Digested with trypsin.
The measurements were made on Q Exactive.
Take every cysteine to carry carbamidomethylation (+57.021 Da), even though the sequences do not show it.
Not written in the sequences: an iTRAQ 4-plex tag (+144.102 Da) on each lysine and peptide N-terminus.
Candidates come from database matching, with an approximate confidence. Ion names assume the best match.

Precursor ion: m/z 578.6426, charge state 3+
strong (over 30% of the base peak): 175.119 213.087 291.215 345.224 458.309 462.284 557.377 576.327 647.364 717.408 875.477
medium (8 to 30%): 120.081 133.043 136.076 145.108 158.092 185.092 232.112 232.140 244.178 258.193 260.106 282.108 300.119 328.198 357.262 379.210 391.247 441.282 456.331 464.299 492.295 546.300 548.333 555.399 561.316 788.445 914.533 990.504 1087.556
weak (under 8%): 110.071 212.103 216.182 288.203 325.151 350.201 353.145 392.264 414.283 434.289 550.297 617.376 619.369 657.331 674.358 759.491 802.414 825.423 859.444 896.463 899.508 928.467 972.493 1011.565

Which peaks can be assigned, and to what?
576.327 [b4], 647.364 [b5], 717.408 [y6], 458.309 [y4], 175.119 [y1], 875.477 [y8], 345.224 [y3], 462.284 [b3], 557.377 [y5], 213.087 [internal PD], 990.504 [y9], 145.108 [intact tag], 788.445 [y7], 282.108 [internal PDS-H2O], 391.247 [b2], 244.178 [b1], 1087.556 [y10], 120.081 [Imm-F], 232.112 [internal CV-CO], 300.119 [internal PDS], 133.043 [Imm-C(cam)], 548.333 [a4], 158.092 [y1-NH3], 328.198 [y3-NH3], 260.106 [internal CV], 441.282 [y4-NH3], 185.092 [internal PD-CO], 859.444 [b7], 216.182 [a1], 619.369 [a5], 972.493 [y9-H2O], 288.203 [y2], 434.289 [a3], 928.467 [b8-H2O]

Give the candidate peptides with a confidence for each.
VFANAPDSACVIGLR (confidence 0.99)

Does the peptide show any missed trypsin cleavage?
Count: 0.

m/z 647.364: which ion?
The ion b5 accounts for m/z 647.364: the first 5 residues (VFANA), charge 1+.

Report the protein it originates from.
ATP-dependent 6-phosphofructokinase, liver type (Pfkl, P12382), residues 699 to 713.